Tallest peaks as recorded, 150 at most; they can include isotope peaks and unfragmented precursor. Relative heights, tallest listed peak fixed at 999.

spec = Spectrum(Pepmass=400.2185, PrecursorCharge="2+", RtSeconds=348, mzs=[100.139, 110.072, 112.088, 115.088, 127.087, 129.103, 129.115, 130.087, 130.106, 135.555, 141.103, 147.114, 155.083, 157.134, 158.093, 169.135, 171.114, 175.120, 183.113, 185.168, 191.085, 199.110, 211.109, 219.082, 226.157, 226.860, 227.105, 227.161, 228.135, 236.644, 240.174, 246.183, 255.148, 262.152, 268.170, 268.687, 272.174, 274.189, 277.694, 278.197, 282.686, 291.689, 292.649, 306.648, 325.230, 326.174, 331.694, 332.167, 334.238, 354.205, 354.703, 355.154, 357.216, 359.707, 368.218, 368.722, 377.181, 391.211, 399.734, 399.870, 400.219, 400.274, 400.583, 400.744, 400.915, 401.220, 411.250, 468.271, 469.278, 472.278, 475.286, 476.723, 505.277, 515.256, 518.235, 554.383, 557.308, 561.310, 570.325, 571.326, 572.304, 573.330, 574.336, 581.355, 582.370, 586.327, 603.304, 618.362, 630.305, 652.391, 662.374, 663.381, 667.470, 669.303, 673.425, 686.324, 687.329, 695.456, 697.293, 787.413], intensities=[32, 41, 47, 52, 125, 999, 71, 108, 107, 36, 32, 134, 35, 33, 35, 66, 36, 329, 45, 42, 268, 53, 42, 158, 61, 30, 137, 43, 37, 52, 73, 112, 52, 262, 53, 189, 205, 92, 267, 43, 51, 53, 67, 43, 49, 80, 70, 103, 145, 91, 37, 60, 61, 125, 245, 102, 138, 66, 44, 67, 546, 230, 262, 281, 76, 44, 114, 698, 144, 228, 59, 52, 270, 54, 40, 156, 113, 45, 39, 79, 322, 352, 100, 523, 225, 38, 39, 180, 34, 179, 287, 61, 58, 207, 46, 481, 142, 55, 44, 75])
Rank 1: M[Oxidation]AIGHVR, 99%
Chemical formula: C33H58N12O9S
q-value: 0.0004
Source protein: Amidophosphoribosyltransferase (purF, A0A8S0X4Q0)
Protein positions: 77-83
Organism: Acididesulfobacillus acetoxydans
Neutral mass: 798.422 Da
Stretches of unproven order: none
Fragment annotation: imm(H) (110.072); imm(R-NH3) (112.088); imm(R) (129.115); b2-CH4SO (155.083); y1-NH3 (158.093); y1 (175.120); a2 (191.085); b2 (219.082); y2 (274.189); b3 (332.167); parent-CH4SO++ (368.218); parent-CH4SO++ isotope (368.722); parent-H2O++ (391.211); parent++ (400.219); y3 (411.250); y4 (468.271); y4 isotope (469.278); y5 (581.355); y6 (652.391)
Probably mixed in: RKPSIIKDSR/3 at m/z 400.58, with y2 (262.152); y3 (377.181); y4 (505.277); y5 (618.362); b6 (695.456)

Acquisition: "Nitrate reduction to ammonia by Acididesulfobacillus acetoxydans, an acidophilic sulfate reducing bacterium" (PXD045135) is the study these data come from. The sample was taken from Acididesulfobacillus acetoxydans. Conditions of this sample: strain: DSM 29876; material: cells; medium: anoxic basal medium with glycerol and yeast extract; time: mid-exponential phase; treatment: sulfate as electron acceptor (20 mM sulfate). Peptides were generated by digestion with trypsin. Spectra were recorded on Orbitrap Exploris 480 using HCD fragmentation.